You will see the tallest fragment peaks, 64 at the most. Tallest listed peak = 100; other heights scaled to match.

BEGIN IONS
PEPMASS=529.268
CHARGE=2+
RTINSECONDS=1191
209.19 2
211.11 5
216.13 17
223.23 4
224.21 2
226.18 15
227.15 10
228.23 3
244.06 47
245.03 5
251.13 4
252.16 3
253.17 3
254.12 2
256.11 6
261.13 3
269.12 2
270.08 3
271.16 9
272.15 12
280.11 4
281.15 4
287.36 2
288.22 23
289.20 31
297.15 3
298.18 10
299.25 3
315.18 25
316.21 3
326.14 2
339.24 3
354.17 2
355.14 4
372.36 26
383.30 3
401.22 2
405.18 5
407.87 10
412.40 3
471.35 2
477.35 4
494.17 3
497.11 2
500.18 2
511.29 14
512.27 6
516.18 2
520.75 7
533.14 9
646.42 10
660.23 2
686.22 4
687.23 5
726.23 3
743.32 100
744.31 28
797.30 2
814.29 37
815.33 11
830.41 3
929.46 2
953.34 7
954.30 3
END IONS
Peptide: NEAPLQTER, probability 0.99
Mods: none
Chemical formula: C43H72N14O17
Explained intensity: 60%
Taxon: Bacillus subtilis
Neutral mass: 1056.521 Da
Residues the ladder does not order: N1-E2, T7-R9
Peak annotations: {"y3": 405.18, "y4": 533.14, "y5": 646.42, "y6": 743.32, "y6^2": 372.36, "y7": 814.29, "y7^2": 407.87, "b2": 244.06, "b3": 315.18, "y4-17": 516.18, "y7-17": 797.30, "b2-18": 226.18, "b3-18": 297.15, "b3-17": 298.18, "a2": 216.13, "y6 iso1": 744.31, "y7 iso1": 815.33}

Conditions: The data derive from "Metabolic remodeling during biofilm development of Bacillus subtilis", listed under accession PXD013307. The sample originates from Bacillus subtilis subsp. subtilis NCIB 3610 = ATCC 6051 = DSM 10. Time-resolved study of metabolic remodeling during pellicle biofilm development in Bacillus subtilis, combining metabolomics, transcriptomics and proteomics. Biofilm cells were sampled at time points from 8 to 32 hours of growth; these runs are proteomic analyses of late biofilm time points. The sample: strain: NCIB 3610; material: pellicle biofilm cells; time: 32 h. Digestion: trypsin. The spectra were recorded with HCD fragmentation. MS2 resolution: low (0.5 m/z tolerance).